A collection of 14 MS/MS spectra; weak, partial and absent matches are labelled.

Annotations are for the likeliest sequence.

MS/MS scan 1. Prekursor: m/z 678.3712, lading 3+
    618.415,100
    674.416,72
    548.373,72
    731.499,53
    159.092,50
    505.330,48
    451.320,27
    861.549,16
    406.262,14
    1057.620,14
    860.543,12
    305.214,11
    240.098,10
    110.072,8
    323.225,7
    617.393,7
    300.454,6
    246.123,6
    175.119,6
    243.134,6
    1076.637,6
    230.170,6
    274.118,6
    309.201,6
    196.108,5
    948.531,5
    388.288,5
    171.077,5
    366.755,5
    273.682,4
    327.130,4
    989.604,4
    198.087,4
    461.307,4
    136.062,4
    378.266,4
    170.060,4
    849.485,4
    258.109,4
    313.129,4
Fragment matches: 451.320 y1 | 548.373 y2 | 406.262 b1 | 505.330 b2 | 618.415 b3 | 731.499 b4 | 860.543 b5 | 617.393 y3-H3PO4 | 309.201 y3-H3PO4++ | 674.416 y4-H3PO4 | 1057.620 b7-H2O | 378.266 a1 | 240.098 int. EQ-H2O | 243.134 int. IE | 246.123 int. SW-CO | 258.109 int. EQ | 274.118 int. SW | 159.092 imm W | 305.214 tag ion
Shortlist:
1) [+304.2071]-TVIIEQSWGS[+79.9663]PK[+304.2071] | confident
Share of listed intensity explained: 82% | Protein's organism: Homo sapiens

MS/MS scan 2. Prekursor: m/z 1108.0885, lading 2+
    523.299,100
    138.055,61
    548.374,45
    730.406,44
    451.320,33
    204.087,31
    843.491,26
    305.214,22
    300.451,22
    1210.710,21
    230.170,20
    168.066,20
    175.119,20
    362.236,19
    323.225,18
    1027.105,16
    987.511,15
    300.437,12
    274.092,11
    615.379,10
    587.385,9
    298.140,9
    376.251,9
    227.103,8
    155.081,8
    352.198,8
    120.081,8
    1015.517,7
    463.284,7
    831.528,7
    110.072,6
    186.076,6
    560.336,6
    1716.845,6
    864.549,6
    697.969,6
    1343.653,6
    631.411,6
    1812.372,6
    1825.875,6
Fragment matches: 451.320 y1 | 548.374 y2 | 362.236 b1 | 615.379 b4 | 730.406 b5 | 843.491 b6 | 631.411 y3-CH4SO | 587.385 a4 | 305.214 tag ion
Shortlist:
1) [+304.2071]-GPGVDLPSVNLS[+79.9663]M[+15.9949]PK[+304.2071] | possible
2) [+304.2071]-GPGVDLPS[+79.9663]VNLSM[+15.9949]PK[+304.2071] | possible
The doubt is over which residue is modified.
Protein's organism: Homo sapiens

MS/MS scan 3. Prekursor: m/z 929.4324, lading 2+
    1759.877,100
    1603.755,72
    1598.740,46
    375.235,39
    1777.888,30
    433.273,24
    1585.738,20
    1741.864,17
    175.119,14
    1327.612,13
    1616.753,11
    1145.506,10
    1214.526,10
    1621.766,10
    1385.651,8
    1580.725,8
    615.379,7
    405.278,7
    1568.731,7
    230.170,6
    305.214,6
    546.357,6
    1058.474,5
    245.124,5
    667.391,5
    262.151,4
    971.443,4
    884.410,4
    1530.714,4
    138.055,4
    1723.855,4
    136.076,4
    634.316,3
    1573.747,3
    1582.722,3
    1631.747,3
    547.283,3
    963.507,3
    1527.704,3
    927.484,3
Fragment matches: 175.119 y1 | 262.151 y2 | 375.235 y3 | 547.283 y5 | 634.316 y6 | 884.410 y8 | 971.443 y9 | 1058.474 y10 | 1145.506 y11 | 433.273 b1 | 546.357 b2 | 245.124 y2-NH3 | 1214.526 y12-H3PO4 | 1327.612 y13-H3PO4 | 615.379 b3-H3PO4 | 963.507 b7-H3PO4 | 1385.651 b11-H3PO4 | 405.278 a1 | 136.076 imm Y | 305.214 tag ion
Shortlist:
1) [+304.2071]-QLS[+79.9663]SSSSYSGDISR | confident
Share of listed intensity explained: 33% | Protein's organism: Homo sapiens

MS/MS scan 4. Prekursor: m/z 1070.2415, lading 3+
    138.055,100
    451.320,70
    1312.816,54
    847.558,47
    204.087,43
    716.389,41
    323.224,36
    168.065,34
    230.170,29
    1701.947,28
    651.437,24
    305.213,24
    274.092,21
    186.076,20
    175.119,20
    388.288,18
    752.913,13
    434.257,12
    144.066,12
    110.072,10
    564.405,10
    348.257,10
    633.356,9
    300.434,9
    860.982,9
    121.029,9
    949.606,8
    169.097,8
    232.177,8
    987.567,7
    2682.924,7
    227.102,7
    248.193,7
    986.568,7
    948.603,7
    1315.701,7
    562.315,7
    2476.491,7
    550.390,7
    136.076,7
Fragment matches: 451.320 y1 | 564.405 y2 | 651.437 y3 | 847.558 y5 | 948.603 y6 | 1312.816 y10 | 434.257 b1 | 562.315 b3 | 633.356 b4 | 1315.701 y19-NH3++ | 716.389 b5-H3PO4 | 752.913 b10-H3PO4++ | 305.213 tag ion
Shortlist:
1) [+304.2071]-EGAAT[+79.9663]PSK[+304.2071]GDLT[+79.9663]PPAVTPVSLK[+304.2071] | probable
Share of listed intensity explained: 40% | Protein's organism: Homo sapiens

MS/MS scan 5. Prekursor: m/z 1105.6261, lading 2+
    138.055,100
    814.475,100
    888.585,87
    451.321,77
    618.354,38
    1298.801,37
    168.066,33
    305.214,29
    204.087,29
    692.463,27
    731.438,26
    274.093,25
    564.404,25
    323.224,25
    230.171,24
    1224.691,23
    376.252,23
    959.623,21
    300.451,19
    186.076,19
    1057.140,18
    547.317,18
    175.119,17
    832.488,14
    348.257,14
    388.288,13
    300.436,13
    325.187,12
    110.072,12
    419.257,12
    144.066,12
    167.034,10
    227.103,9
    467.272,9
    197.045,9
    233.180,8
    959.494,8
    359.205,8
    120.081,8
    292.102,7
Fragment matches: 451.321 y1 | 564.404 y2 | 692.463 y3 | 888.585 y5 | 959.623 y6 | 1298.801 y9 | 376.252 b1 | 547.317 b3 | 618.354 b4 | 731.438 b5 | 814.475 b6-H3PO4 | 1224.691 b10-H3PO4 | 348.257 a1 | 227.103 int. PE | 325.187 int. PVQ | 305.214 tag ion
Shortlist:
1) [+304.2071]-AGNALT[+79.9663]PELAPVQIK[+304.2071] | confident
Share of listed intensity explained: 56% | Protein's organism: Homo sapiens

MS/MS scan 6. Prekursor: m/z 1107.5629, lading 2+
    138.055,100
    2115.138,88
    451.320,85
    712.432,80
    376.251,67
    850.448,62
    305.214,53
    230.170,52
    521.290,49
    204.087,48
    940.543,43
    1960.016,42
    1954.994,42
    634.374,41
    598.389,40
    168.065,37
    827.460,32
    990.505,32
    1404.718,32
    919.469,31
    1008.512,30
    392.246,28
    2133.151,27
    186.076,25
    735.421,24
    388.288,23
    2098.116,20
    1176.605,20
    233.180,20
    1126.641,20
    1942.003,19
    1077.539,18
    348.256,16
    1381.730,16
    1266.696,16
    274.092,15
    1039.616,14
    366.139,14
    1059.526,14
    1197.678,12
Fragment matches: 451.320 y1 | 598.389 y2 | 712.432 y3 | 827.460 y4 | 940.543 y5 | 1039.616 y6 | 1126.641 y7 | 1197.678 y8 | 392.246 b1 | 521.290 b2 | 634.374 b3 | 735.421 b4 | 850.448 b5 | 1266.696 y9-H3PO4 | 1381.730 y10-H3PO4 | 919.469 b6-H3PO4 | 990.505 b7-H3PO4 | 1077.539 b8-H3PO4 | 1176.605 b9-H3PO4 | 1404.718 b11-H3PO4 | 305.214 tag ion
Shortlist:
1) [+304.2071]-SELTDS[+79.9663]ASVLDNFK[+304.2071] | probable
Share of listed intensity explained: 52% | Protein's organism: Homo sapiens

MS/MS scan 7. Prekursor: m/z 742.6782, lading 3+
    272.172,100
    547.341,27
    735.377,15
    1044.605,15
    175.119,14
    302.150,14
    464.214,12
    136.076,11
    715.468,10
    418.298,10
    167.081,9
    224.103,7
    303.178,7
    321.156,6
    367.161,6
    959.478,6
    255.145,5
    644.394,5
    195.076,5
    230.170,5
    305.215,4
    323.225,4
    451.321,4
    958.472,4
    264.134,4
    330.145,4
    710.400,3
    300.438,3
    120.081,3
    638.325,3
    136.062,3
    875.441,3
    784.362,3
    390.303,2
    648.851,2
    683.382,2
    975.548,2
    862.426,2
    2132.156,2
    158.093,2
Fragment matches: 175.119 y1 | 272.172 y2 | 638.325 y6 | 735.377 y7 | 418.298 b1 | 547.341 b2 | 644.394 b3 | 158.093 y1-NH3 | 255.145 y2-NH3 | 958.472 y10-H3PO4 | 975.548 b6-H3PO4 | 390.303 a1 | 367.161 int. PPGD | 464.214 int. PPPGD | 136.076 imm Y | 305.215 tag ion
Shortlist:
1) [+304.2071]-LEPVYS[+79.9663]PPGS[+79.9663]PPPGDPR | probable
Share of listed intensity explained: 64% | Protein's organism: Homo sapiens

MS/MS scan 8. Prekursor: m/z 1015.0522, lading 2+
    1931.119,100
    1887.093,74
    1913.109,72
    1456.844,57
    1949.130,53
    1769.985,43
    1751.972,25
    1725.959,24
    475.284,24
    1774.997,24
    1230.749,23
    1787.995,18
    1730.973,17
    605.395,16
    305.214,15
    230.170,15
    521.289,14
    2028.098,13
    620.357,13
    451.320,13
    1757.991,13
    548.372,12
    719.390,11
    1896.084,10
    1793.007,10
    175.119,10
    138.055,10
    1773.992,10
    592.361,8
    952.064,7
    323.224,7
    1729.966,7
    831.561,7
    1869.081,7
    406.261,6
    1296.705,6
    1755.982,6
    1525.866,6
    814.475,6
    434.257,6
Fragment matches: 451.320 y1 | 548.372 y2 | 605.395 y3 | 831.561 y5 | 1230.749 y9 | 1456.844 y11 | 406.261 b1 | 1525.866 y12-H3PO4 | 475.284 b2-H3PO4 | 305.214 tag ion
Shortlist:
1) [+304.2071]-TS[+79.9663]PEGARDLLGPK[+304.2071] | confident
Share of listed intensity explained: 22% | Protein's organism: Homo sapiens

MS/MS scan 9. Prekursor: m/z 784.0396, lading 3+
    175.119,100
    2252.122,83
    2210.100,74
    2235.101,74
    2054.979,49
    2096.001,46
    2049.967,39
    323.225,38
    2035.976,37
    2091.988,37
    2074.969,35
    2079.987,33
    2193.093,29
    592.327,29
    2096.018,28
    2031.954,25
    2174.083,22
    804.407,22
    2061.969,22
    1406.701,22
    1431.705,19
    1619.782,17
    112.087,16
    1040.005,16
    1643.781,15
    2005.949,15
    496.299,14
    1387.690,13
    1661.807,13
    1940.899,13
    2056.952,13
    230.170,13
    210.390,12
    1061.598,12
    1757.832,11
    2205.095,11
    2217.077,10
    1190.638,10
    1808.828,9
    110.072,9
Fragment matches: 175.119 y1 | 592.327 b3 | 804.407 b5 | 1061.598 y9-H3PO4 | 1190.638 y10-H3PO4 | 1808.828 b14-H3PO4 | 112.087 imm R-NH3
Shortlist:
1) [+304.2071]-TGEPDEEEGTFRSS[+79.9663]IRR | possible
2) [+304.2071]-TGEPDEEEGTFRS[+79.9663]SIRR | unlikely
3) [+304.2071]-TGEPDEEEGT[+79.9663]FRSSIRR | unlikely
The doubt is over which residue is modified.
Protein's organism: Homo sapiens

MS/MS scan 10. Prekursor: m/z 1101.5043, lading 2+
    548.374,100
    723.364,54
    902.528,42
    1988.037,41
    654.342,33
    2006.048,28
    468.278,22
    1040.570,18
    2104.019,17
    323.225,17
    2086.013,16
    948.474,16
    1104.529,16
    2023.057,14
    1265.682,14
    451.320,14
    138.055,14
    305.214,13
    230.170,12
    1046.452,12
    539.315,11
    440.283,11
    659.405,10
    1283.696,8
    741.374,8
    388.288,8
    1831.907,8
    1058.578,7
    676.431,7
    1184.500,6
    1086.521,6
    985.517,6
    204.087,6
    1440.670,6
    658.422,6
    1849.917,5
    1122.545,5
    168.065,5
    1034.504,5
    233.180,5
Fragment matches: 451.320 y1 | 548.374 y2 | 676.431 y3 | 902.528 y5 | 468.278 b1 | 539.315 b2 | 654.342 b3 | 1046.452 b7 | 658.422 y3-H2O | 659.405 y3-NH3 | 1058.578 y7-H3PO4 | 1283.696 y10-H3PO4 | 723.364 b4-H3PO4 | 948.474 b7-H3PO4 | 440.283 a1 | 305.214 tag ion
Shortlist:
1) [+304.2071]-YADS[+79.9663]PGASS[+79.9663]PEQPK[+304.2071] | probable
Share of listed intensity explained: 56% | Protein's organism: Homo sapiens

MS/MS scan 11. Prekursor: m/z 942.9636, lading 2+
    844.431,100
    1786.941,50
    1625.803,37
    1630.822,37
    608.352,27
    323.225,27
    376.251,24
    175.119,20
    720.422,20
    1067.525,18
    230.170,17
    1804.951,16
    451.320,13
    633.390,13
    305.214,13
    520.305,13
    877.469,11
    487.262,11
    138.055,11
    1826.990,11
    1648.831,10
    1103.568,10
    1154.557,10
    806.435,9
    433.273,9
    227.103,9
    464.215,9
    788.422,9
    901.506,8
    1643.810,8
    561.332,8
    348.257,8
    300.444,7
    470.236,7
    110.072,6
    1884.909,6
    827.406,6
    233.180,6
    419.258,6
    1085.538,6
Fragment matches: 175.119 y1 | 487.262 y4 | 844.431 y7 | 376.251 b1 | 433.273 b2 | 520.305 b3 | 633.390 b4 | 720.422 b5 | 470.236 y4-NH3 | 827.406 y7-NH3 | 1067.525 y10-H3PO4 | 1154.557 y11-H3PO4 | 348.257 a1 | 1884.909 precursor | 305.214 tag ion
Shortlist:
1) [+304.2071]-AGSISPGS[+79.9663]PPYPQSR | probable
Share of listed intensity explained: 43% | Protein's organism: Homo sapiens

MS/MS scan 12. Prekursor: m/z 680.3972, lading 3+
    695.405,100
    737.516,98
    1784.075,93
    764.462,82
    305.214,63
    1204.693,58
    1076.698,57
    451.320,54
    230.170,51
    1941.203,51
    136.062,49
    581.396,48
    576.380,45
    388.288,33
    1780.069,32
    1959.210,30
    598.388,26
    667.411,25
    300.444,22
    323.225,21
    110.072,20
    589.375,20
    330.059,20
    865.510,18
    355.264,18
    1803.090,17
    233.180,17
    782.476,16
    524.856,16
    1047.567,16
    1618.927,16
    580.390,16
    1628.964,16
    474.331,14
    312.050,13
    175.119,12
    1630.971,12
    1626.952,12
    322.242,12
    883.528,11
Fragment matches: 451.320 y1 | 598.388 y2 | 737.516 b1 | 474.331 b3++ | 1076.698 b4 | 589.375 b5++ | 667.411 y3-H3PO4 | 764.462 y4-H3PO4 | 865.510 y5-H3PO4 | 1204.693 y8-H3PO4 | 305.214 tag ion
Shortlist:
1) [+304.2071]-K[+304.2071]PLETPS[+79.9663]FK[+304.2071] | probable
2) [+304.2071]-K[+304.2071]PLET[+79.9663]PSFK[+304.2071] | unlikely
The doubt is over which residue is modified.
Share of listed intensity explained: 38% | Protein's organism: Homo sapiens

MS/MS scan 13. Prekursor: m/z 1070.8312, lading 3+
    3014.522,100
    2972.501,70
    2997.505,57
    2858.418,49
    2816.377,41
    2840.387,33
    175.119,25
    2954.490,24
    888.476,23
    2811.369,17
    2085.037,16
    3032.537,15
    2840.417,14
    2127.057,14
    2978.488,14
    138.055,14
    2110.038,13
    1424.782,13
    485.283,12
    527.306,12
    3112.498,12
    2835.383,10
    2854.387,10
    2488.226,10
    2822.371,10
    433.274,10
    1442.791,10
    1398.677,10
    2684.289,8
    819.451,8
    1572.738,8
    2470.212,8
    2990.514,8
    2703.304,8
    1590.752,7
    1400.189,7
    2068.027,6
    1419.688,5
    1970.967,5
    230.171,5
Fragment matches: 175.119 y1 | 433.274 b1 | 819.451 b5 | 527.306 y4-H2O | 1572.738 y14-H3PO4 | 2127.057 y19-H3PO4 | 888.476 b6-H3PO4 | 1442.791 b11-H3PO4
Shortlist:
1) [+304.2071]-QSLGES[+79.9663]PRTLSPT[+79.9663]PSAEGYQDVRDR | unlikely
2) [+304.2071]-QSLGES[+79.9663]PRTLS[+79.9663]PTPSAEGYQDVRDR | unlikely
3) [+304.2071]-QSLGES[+79.9663]PRTLSPTPS[+79.9663]AEGYQDVRDR | unlikely
4) [+304.2071]-QSLGESPRTLS[+79.9663]PT[+79.9663]PSAEGYQDVRDR | unlikely
The doubt is over which residue is modified.

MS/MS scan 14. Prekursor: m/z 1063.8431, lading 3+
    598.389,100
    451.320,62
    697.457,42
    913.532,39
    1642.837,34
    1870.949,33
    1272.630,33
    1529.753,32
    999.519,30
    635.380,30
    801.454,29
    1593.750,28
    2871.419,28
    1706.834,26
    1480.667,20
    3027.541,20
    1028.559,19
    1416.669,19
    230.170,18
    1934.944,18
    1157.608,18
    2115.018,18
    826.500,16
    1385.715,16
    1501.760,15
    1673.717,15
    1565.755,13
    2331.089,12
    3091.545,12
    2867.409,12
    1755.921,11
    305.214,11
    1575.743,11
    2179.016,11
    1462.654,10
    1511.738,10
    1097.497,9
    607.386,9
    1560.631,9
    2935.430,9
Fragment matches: 451.320 y1 | 598.389 y2 | 697.457 y3 | 826.500 y4 | 913.532 y5 | 1028.559 y6 | 1157.608 y7 | 1272.630 y8 | 1385.715 y9 | 1755.921 y13 | 635.380 b3 | 801.454 b5-H3PO4 | 1097.497 b7-CH4SO | 1480.667 b12-H3PO4 | 1560.631 b12-H2O | 1593.750 b13-H3PO4 | 1673.717 b13-H2O | 1706.834 b14-H3PO4 | 1934.944 b16-H3PO4 | 2179.016 b18-H3PO4 | 607.386 a3 | 305.214 tag ion
Shortlist:
1) [+304.2071]-SSRPS[+79.9663]M[+15.9949]DSEGGSLLLDEDSEVFK[+304.2071] | possible
2) [+304.2071]-SSRPSM[+15.9949]DS[+79.9663]EGGSLLLDEDSEVFK[+304.2071] | unlikely
3) [+304.2071]-SSRPSM[+15.9949]DSEGGS[+79.9663]LLLDEDSEVFK[+304.2071] | unlikely
The doubt is over which residue is modified.
Protein's organism: Homo sapiens

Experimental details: Sample origin: Homo sapiens. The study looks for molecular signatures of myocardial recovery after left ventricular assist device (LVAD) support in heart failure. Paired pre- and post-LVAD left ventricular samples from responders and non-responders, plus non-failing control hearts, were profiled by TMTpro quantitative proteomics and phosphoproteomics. Protein digestion was performed with trypsin. Spectra from Q Exactive HF-X. The software merged each recognised isotope cluster into one peak at charge 1.